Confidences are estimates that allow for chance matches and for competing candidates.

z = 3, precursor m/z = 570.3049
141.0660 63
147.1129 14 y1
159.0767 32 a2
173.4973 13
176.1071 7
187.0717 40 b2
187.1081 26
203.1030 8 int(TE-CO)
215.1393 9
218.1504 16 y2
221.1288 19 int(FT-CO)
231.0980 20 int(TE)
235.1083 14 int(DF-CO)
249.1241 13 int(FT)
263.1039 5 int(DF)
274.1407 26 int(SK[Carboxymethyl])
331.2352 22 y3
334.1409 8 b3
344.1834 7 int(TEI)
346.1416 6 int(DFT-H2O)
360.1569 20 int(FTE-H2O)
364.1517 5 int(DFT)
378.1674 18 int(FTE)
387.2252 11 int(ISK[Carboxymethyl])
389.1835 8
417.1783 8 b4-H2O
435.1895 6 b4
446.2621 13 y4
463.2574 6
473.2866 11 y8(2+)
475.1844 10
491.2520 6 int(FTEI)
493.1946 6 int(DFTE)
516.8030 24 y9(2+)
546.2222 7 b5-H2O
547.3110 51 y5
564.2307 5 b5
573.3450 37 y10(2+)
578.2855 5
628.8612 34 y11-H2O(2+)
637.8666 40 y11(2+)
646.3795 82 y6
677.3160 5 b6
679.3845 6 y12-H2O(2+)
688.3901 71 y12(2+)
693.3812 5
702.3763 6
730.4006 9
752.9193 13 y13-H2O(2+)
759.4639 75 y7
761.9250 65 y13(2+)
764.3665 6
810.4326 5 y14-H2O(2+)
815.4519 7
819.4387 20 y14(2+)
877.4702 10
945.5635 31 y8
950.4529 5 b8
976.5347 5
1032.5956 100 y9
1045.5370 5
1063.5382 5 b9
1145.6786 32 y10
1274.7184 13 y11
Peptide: ADFTEISK[Carboxymethyl]IVTDLAK - 75%
Measured neutral mass: 1707.893 Da

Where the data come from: In terms of species, the sample is from Sus scrofa. Conditions of this sample: material: vocal fold; treatment: native (not decellularized). Proteolysis was carried out with trypsin. The data come from Orbitrap Fusion.